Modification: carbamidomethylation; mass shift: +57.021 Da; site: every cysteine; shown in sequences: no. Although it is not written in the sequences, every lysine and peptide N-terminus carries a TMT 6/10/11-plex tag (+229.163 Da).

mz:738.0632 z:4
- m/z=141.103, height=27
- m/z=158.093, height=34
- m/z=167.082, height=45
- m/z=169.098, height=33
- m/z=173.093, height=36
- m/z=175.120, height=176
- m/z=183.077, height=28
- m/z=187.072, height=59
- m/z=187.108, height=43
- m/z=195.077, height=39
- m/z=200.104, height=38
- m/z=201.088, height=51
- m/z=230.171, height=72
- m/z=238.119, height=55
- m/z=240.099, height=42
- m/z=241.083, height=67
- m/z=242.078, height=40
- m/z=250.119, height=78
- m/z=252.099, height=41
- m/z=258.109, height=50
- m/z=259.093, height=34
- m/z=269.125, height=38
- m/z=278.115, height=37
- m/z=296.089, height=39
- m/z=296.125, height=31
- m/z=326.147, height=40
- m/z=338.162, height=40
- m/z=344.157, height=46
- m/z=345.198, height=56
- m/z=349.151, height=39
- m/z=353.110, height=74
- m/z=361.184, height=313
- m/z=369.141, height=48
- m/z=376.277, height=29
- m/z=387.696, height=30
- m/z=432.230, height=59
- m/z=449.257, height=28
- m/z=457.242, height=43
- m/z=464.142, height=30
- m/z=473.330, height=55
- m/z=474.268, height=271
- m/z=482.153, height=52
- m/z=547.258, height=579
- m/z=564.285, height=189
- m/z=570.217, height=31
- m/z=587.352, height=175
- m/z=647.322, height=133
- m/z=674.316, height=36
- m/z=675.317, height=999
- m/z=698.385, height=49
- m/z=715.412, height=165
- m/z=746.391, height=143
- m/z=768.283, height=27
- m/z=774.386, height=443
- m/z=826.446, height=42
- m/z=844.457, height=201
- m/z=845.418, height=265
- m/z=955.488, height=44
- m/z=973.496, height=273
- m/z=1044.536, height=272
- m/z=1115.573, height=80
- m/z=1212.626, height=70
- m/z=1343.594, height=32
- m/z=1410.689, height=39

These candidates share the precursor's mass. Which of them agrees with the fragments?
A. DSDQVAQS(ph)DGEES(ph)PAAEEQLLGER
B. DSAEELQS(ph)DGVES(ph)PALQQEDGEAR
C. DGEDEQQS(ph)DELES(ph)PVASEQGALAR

Option A. Tally of matched b and y ions: 15 for A, 4 for B and 2 for C.

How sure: very high
Identified fragments: 141.10 = int PA-CO, 158.09 = y1-NH3, 169.10 = int PA, 173.09 = int AE-CO, 175.12 = y1, 183.08 = int AE-H2O, 187.07 = int GE, 200.10 = int AQ, 201.09 = int AE, 230.17 = cleaved tag, 240.10 = int EQ-H2O, 241.08 = int EE-H2O, 258.11 = int EQ, 259.09 = int EE, 344.16 = y3-NH3, 345.20 = b1, 361.18 = y3, 432.23 = b2, 457.24 = y4-NH3, 474.27 = y4, 547.26 = b3, 587.35 = y5, 647.32 = a4, 675.32 = b4, 698.39 = y6-NH3, 715.41 = y6, 746.39 = a5, 774.39 = b5, 826.45 = y7-H2O, 844.46 = y7, 845.42 = b6, 1044.54 = y9, 1115.57 = y10, 1212.63 = y11, 1343.59 = b11-H3PO4, 1410.69 = y13-H3PO4